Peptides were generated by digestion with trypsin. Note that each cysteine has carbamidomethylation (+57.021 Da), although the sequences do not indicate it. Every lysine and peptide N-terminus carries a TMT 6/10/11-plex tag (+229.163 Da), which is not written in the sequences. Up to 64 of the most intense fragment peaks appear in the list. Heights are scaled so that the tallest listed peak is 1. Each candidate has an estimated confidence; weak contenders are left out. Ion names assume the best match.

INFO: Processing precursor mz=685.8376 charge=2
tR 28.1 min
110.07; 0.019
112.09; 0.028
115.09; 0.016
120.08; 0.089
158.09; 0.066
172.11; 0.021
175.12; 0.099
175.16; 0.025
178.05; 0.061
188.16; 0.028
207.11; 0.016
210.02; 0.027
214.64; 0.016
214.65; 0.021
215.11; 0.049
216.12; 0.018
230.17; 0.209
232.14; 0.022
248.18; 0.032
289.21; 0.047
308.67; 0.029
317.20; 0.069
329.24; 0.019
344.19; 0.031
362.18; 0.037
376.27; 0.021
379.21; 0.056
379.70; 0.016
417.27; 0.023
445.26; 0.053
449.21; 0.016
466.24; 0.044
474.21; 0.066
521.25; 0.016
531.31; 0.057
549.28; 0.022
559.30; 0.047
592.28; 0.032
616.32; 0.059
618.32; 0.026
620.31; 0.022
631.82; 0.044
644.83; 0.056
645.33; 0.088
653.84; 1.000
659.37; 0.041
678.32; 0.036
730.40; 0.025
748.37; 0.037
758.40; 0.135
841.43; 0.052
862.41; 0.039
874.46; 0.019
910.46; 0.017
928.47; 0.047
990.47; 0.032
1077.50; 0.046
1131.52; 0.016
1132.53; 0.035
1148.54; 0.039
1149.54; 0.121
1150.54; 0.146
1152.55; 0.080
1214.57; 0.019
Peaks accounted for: 175.12 [y1 +R], 232.14 [y2 +G], 379.21 [y3 +F], 466.24 [y4 +S], 317.20 [b1 +S], 445.26 [b2 +Q], 559.30 [b3 +N], 616.32 [b4 +G], 758.40 [b6 +AA], 158.09 [y1-NH3], 215.11 [y2-NH3], 362.18 [y3-NH3], 449.21 [y4-NH3], 549.28 [y5-CH4SO], 620.31 [y6-CH4SO], 748.37 [y8-CH4SO], 862.41 [y9-CH4SO], 990.47 [y10-CH4SO], 841.43 [b7-CH4SO], 928.47 [b8-CH4SO], 289.21 [a1], 417.27 [a2], 531.31 [a3], 730.40 [a6], 653.84 [precursor-CH4SO++], 112.09 [Imm-R-NH3], 120.08 [Imm-F], 230.17 [cleaved tag]
Best hit: SQNGAAM(+15.99)SFGR (prob. 99%)
Elemental formula: C53[13C]4H92N17[15N]O19S | Explained intensity: 65% | Bond coverage: 9 of 10 | Measured neutral mass: 1369.661 Da | Order taken from the database: none